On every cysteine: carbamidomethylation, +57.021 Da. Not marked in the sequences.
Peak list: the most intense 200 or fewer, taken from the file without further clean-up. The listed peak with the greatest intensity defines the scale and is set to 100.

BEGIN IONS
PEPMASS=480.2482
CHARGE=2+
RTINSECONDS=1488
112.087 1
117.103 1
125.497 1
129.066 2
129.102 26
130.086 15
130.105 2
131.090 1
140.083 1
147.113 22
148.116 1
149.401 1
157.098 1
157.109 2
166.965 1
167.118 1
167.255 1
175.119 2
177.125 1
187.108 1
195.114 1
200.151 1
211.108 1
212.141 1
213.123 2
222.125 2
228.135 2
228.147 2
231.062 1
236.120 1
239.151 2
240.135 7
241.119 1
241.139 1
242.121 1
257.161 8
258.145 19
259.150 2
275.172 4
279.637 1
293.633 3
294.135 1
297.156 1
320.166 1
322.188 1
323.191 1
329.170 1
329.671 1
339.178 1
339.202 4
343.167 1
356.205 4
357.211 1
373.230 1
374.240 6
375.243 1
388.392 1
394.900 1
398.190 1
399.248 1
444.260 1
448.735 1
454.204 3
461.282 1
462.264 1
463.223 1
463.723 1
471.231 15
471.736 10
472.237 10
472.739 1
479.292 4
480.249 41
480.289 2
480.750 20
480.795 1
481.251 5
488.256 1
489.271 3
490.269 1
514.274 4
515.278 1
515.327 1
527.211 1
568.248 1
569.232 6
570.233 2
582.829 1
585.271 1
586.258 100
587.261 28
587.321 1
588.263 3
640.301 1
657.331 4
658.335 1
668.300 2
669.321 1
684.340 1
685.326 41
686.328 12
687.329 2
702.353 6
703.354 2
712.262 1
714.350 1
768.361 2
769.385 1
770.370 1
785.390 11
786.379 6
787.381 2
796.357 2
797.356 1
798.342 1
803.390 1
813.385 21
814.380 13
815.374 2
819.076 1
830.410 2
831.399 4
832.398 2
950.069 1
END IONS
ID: RAQDDVQK
Reliability: near certain
Formula: C38H66N14O15; Precursor mass error: -1.4 ppm; Explained intensity: 79%; Bond coverage: 7 of 7; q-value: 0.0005; Order not fixed by the main ion series: none
Fragment annotation: 112.087 = immonium R-NH3; 129.102 = y1-H2O; 130.086 = y1-NH3; 130.105 = y1-H2O M+1; 131.090 = y1-NH3 M+1; 147.113 = y1; 148.116 = y1 M+1; 200.151 = a2; 228.135 = VQ internal; 228.147 = b2; 231.062 = DD internal; 236.120 = b4++; 257.161 = y2-H2O; 258.145 = y2-NH3; 259.150 = y2-NH3 M+1; 275.172 = y2; 293.633 = b5++; 294.135 = b5++ M+1; 339.178 = b3-NH3; 343.167 = b6++; 356.205 = b3; 357.211 = b3 M+1; 374.240 = y3; 375.243 = y3 M+1; 398.190 = b7-H2O++; 454.204 = b4-NH3; 471.231 = b4; 472.237 = b4 M+1; 480.249 = p++; 480.750 = p++ M+1; 481.251 = p++ M+2; 489.271 = y4; 568.248 = b5-H2O; 569.232 = b5-NH3; 570.233 = b5-NH3 M+1; 586.258 = b5; 587.261 = b5 M+1; 588.263 = b5 M+2; 657.331 = a6; 658.335 = a6 M+1; 668.300 = b6-NH3; 685.326 = b6; 686.328 = b6 M+1; 687.329 = b6 M+2; 785.390 = a7; 796.357 = b7-NH3; 797.356 = b7-NH3 M+1; 803.390 = y7; 813.385 = b7

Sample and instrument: For digestion, trypsin was used. Fragment spectra were generated by HCD and measured on Orbitrap Exploris 480.